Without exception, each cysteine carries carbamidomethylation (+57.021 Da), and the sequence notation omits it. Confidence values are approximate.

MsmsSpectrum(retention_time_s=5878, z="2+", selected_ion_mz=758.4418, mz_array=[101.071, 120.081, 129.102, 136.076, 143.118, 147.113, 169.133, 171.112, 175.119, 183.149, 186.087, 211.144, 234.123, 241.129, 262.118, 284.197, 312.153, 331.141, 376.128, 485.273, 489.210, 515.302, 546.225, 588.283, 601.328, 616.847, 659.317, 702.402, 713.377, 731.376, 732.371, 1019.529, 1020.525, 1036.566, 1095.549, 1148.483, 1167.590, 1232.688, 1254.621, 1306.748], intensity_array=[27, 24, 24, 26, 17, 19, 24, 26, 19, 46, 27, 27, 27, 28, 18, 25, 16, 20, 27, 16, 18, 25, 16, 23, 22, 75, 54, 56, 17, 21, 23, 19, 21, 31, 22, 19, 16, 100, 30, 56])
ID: GLIPVDSLYSPVKK (prob. 0.60)
What each peak is: y1-H2O = 129.10, imm Y = 136.08, a2 = 143.12, y1 = 147.11, b2 = 171.11, b3 = 284.20, PVD internal = 312.15, y11++ = 616.85, y9 = 1036.57, y11 = 1232.69

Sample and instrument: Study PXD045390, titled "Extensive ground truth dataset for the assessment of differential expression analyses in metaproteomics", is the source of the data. Proteolysis was carried out with trypsin. Fragment spectra were generated by HCD and measured on Orbitrap Exploris 480.